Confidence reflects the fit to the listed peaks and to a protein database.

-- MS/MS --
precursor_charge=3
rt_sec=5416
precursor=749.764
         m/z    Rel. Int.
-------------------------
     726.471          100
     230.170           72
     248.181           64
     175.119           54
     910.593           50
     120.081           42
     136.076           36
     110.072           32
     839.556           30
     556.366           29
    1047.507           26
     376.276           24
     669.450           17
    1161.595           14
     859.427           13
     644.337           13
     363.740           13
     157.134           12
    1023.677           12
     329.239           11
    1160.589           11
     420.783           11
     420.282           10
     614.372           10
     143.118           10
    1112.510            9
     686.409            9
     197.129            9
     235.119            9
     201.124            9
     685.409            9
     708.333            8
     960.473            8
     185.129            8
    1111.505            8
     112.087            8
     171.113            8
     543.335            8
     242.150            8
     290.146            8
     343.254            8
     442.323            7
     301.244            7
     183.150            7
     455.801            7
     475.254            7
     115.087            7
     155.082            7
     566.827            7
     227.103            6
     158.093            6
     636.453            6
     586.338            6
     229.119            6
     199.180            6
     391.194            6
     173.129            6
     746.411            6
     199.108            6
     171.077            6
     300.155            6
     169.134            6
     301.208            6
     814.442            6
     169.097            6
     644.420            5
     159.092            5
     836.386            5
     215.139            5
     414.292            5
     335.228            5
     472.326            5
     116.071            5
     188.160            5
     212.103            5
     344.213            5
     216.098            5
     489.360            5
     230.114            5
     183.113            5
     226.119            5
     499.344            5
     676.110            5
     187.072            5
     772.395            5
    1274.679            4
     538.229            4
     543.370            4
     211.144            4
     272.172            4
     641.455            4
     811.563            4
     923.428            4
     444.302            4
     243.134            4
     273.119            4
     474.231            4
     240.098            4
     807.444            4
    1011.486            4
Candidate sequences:
#1 [TMT6plex]-VLGGIGIAIISTSQGIM[Oxidation]TDR	90%
Mods: a TMT 6/10/11-plex tag on the N-terminus and oxidation on M17
Elemental formula: C94[13C]4H172N25[15N]O31S
Calculated mass: 2246.2507 Da
Taxon: Synechococcus elongatus
Measured neutral mass: 2246.270 Da
Order not shown by the fragments: S11-T12, G15-I16
Identified fragments: 175.12: y1, 290.15: y2, 391.19: y3, 538.23: y4, 708.33: y6, 836.39: y7, 923.43: y8, 1111.51: y10, 329.24: b1, 442.32: b2, 499.34: b3, 556.37: b4, 669.45: b5, 726.47: b6, 839.56: b7, 910.59: b8, 1023.68: b9, 158.09: y1-NH3, 273.12: y2-NH3, 474.23: y4-CH4SO, 644.34: y6-CH4SO, 772.40: y7-CH4SO, 859.43: y8-CH4SO, 960.47: y9-CH4SO, 1047.51: y10-CH4SO, 1160.59: y11-CH4SO, 301.24: a1, 641.46: a5, 811.56: a7, 242.15: int GIA, 112.09: immonium R-NH3, 230.17: cleaved tag, 1112.51: y10 isotope, 1161.60: y11-CH4SO isotope

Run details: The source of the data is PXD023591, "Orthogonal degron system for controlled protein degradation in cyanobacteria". Taxon: Synechococcus elongatus PCC 7942 = FACHB-805. The sample: strain: PCC 7942; method: TMT labelling, nanoLC-MS/MS Q Exactive HF-X, HCD DDA; mixed conditions: uninduced, 2 h induced, 4 h induced degron system (3 replicates each). Proteins were proteolysed with trypsin.